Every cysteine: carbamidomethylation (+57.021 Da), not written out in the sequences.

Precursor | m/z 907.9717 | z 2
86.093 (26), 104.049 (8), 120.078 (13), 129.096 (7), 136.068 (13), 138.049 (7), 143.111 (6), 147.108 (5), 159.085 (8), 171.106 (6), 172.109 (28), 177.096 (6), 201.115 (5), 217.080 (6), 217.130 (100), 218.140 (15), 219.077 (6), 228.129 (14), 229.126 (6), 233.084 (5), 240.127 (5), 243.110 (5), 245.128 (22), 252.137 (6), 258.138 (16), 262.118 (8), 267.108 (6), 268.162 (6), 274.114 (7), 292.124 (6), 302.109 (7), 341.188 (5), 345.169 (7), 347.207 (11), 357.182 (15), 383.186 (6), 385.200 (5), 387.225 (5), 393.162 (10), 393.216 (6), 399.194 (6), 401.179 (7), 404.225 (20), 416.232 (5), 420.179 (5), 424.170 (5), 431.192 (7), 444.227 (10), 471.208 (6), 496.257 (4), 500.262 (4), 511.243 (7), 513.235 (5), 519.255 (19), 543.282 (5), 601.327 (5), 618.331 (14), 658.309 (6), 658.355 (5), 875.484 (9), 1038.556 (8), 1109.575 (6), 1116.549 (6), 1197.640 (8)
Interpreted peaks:
147.108  y1+ +K
404.225  y3+ +WA
519.255  y4+ +D
618.331  y5+ +V
875.484  y8+ +SGI
1038.556  y9+ +Y
1109.575  y10+ +A
245.128  b2+ +MI
1197.640  b12+
511.243  y9-NH3++
601.327  b6-H2O+
104.049  a1+
217.130  a2+
262.118  internal GGF
120.078  imm. F
Ranking: {"MIIGGFSAYSGIVDWAK": "confident, 99%"}
Formula: C85H127N19O23S; Cleavages seen: 8 of 16

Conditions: Digestion of the proteins employed trypsin.